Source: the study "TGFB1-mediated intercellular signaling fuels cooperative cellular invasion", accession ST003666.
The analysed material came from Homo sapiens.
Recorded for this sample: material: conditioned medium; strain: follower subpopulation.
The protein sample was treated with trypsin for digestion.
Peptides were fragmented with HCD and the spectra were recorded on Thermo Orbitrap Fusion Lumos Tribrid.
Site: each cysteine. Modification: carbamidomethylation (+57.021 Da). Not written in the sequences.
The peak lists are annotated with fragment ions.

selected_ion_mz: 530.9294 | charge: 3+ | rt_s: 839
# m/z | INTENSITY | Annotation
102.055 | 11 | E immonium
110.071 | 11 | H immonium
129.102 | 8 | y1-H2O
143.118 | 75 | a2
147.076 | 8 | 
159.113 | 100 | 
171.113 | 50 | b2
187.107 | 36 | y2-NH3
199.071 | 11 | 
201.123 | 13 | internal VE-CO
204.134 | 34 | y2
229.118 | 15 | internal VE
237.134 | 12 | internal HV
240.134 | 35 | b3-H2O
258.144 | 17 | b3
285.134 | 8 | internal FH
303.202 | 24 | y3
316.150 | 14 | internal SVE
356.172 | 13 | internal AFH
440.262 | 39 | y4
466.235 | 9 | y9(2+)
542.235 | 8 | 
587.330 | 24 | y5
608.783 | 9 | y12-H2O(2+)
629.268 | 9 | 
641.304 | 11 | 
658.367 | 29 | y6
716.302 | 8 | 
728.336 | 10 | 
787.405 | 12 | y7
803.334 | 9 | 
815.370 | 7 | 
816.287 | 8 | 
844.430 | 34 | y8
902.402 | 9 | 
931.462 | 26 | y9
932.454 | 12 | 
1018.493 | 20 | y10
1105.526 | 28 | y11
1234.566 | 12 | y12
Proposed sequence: VASVESSSGEAFHVGK
How sure: 0.99
Chemical formula: C68H107N19O25
Calculated monoisotopic mass: 1589.7686 Da
Share of listed intensity explained: 75%
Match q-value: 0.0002
Source protein: Alpha-2-HS-glycoprotein (AHSG, P12763)
Position in protein: 318-333
Taxon: Bos taurus
Neutral mass: 1589.766 Da
Cleavage: one end was not made by the enzyme